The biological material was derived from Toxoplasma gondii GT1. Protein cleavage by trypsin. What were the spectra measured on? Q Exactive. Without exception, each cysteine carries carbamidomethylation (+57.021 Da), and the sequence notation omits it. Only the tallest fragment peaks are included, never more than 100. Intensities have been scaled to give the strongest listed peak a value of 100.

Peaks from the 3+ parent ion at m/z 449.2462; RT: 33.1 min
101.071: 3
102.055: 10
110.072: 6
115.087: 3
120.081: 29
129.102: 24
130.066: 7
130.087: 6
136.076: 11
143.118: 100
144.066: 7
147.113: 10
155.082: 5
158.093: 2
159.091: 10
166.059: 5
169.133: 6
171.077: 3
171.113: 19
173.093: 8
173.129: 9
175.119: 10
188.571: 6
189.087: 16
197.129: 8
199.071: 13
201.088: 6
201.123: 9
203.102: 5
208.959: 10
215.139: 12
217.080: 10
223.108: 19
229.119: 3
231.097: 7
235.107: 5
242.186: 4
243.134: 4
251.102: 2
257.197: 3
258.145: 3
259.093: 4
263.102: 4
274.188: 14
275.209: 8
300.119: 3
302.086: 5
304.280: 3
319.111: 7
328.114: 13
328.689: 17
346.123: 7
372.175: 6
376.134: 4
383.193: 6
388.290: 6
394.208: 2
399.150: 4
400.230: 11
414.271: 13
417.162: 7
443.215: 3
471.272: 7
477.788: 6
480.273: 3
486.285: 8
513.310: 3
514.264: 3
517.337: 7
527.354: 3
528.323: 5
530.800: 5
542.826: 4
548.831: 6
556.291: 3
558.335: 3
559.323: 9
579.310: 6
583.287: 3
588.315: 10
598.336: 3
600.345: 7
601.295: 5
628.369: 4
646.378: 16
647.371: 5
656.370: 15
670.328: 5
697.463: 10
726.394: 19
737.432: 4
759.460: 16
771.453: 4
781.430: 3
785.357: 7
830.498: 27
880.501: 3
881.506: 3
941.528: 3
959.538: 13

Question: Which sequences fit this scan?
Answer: {"GLDTEALEELKK": "firm"}

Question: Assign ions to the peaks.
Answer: [(147.113, "y1"), (275.209, "y2"), (388.290, "y3"), (517.337, "y4"), (646.378, "y5"), (759.460, "y6"), (830.498, "y7"), (959.538, "y8"), (480.273, "y8++"), (530.800, "y9++"), (588.315, "y10++"), (171.113, "b2"), (129.102, "y1-H2O"), (130.087, "y1-NH3"), (257.197, "y2-H2O"), (628.369, "y5-H2O"), (941.528, "y8-H2O"), (471.272, "y8-H2O++"), (579.310, "y10-H2O++"), (143.118, "a2"), (258.145, "a3"), (328.114, "internal DTE-H2O"), (346.123, "internal DTE"), (372.175, "internal LEE"), (417.162, "internal DTEA"), (443.215, "internal EALE"), (102.055, "immonium E")]

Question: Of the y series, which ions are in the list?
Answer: y1, y2, y3, y4, y5, y6, y7, y8, y9 and y10.

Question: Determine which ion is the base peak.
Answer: The ion a2 accounts for m/z 143.118: the first 2 residues (GL), charge 1+, minus CO.

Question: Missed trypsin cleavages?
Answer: 1 left uncut: after K11.